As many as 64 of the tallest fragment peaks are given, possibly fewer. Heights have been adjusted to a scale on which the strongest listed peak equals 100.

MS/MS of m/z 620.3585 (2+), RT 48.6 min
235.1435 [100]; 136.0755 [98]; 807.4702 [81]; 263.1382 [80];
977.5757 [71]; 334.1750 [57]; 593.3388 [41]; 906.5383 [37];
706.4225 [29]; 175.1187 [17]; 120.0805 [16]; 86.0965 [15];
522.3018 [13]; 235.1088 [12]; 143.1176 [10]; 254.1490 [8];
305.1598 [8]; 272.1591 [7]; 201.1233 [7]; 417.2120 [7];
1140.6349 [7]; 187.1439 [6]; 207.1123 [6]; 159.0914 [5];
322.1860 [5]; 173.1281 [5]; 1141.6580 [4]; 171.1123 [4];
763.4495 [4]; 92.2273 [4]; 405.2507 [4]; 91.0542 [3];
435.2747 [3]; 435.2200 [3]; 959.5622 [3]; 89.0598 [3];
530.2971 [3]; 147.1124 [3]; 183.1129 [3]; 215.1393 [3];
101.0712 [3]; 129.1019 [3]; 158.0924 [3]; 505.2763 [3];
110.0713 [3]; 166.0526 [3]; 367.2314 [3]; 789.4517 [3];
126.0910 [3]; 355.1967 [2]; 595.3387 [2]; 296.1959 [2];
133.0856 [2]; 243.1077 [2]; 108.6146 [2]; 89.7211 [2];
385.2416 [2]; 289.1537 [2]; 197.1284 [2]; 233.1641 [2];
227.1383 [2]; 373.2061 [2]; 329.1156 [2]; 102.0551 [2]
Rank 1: VYAVTIASLFR
Match confidence: secure, 99%
Elemental formula: C59H94N14O15
Calculated mass: 1238.7023 Da
Precursor error: +0.1 ppm
Explained intensity: 90%
Cleavages seen: 10 of 10
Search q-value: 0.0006
Source protein: Larval serum protein 2 (Lsp2, Q24388)
Location: 141-151
Observed mass: 1238.702 Da
Matched peaks:
235.1435 [100] [a2]; 136.0755 [98] [Y immonium]; 807.4702 [81] [y7]; 263.1382 [80] [b2];
977.5757 [71] [y9]; 334.1750 [57] [b3]; 593.3388 [41] [y5]; 906.5383 [37] [y8];
706.4225 [29] [y6]; 175.1187 [17] [y1]; 120.0805 [16] [F immonium]; 86.0965 [15] [L/I immonium];
522.3018 [13] [y4]; 235.1088 [12] [YA internal]; 143.1176 [10] [AV-CO internal]; 254.1490 [8] [AVT-H2O internal];
305.1598 [8] [y2-NH3]; 272.1591 [7] [AVT internal]; 201.1233 [7] [VT internal]; 417.2120 [7] [unknown];
1140.6349 [7] [y10]; 187.1439 [6] [TI-CO internal]; 207.1123 [6] [YA-CO internal]; 159.0914 [5] [unknown];
322.1860 [5] [y2]; 173.1281 [5] [VT-CO internal]; 1141.6580 [4] [unknown]; 171.1123 [4] [AV internal];
763.4495 [4] [unknown]; 92.2273 [4] [unknown]; 405.2507 [4] [unknown]; 91.0542 [3] [unknown];
435.2747 [3] [y3]; 435.2200 [3] [YAVT internal]; 959.5622 [3] [y9-H2O]; 89.0598 [3] [unknown];
530.2971 [3] [unknown]; 147.1124 [3] [unknown]; 183.1129 [3] [VT-H2O internal]; 215.1393 [3] [TI internal];
101.0712 [3] [unknown]; 129.1019 [3] [unknown]; 158.0924 [3] [y1-NH3]; 505.2763 [3] [y4-NH3];
110.0713 [3] [unknown]; 166.0526 [3] [unknown]; 367.2314 [3] [unknown]; 789.4517 [3] [y7-H2O];
126.0910 [3] [unknown]; 355.1967 [2] [unknown]; 595.3387 [2] [unknown]; 296.1959 [2] [unknown];
133.0856 [2] [unknown]; 243.1077 [2] [unknown]; 108.6146 [2] [unknown]; 89.7211 [2] [unknown];
385.2416 [2] [AVTI internal]; 289.1537 [2] [unknown]; 197.1284 [2] [TI-H2O internal]; 233.1641 [2] [unknown];
227.1383 [2] [unknown]; 373.2061 [2] [TIAS internal]; 329.1156 [2] [unknown]; 102.0551 [2] [unknown]

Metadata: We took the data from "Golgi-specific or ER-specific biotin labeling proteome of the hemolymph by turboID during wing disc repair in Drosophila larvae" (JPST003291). In terms of species, the sample is from Drosophila melanogaster. Sample details: material: larval hemolymph; genotype: fat body Mgat2-V5-TurboID (Golgi-targeted); treatment: wing disc ablation. The digestion used trypsin. The spectra come from Q Exactive, and fragmentation was by HCD.